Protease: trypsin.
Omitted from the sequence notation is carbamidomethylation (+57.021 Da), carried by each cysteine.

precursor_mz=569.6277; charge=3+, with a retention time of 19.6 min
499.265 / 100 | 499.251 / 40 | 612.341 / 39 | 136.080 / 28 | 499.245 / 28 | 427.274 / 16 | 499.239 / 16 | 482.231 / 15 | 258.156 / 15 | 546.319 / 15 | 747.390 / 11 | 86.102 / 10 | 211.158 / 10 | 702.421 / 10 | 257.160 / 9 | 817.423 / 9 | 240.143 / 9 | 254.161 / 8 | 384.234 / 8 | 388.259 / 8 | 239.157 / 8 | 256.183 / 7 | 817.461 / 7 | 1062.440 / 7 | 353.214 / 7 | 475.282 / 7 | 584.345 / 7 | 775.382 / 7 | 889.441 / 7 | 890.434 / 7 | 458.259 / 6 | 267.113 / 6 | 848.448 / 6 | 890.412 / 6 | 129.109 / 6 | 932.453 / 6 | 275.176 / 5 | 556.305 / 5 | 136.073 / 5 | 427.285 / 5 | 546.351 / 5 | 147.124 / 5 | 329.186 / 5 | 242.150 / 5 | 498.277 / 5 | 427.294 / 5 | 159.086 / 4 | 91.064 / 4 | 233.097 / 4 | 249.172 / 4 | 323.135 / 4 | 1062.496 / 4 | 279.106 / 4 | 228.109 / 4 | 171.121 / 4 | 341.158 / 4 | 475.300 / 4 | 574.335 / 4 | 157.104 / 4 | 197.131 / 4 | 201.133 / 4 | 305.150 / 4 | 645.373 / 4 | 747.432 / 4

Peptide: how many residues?
Residue count: 15.

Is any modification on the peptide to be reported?
Reportable modification: yes; deamidation on N8.

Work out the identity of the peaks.
| m/z | ion |
|---|---|
| 499.265 | b4 |
| 612.341 | b5 |
| 482.231 | b4-NH3 |
| 546.319 | y5 |
| 702.421 | y7 |
| 257.160 | y2-H2O |
| 817.423 | y8 |
| 384.234 | b3 |
| 388.259 | y3 |
| 239.157 | b2-NH3 |
| 256.183 | b2 |
| 475.282 | y4 |
| 584.345 | a5 |
| 775.382 | b6 |
| 890.434 | b7 |
| 458.259 | y4-NH3 |
| 129.109 | a1 |
| 932.453 | y9 |
| 275.176 | y2 |
| 136.073 | imm. Y |
| 329.186 | internal SLQ |
| 242.150 | internal LQ |
| 1062.496 | b9 |
| 645.373 | y6 |

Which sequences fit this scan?
RVQDLYDN(deam)GVASLQK [almost certain]

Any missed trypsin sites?
1, located after R1.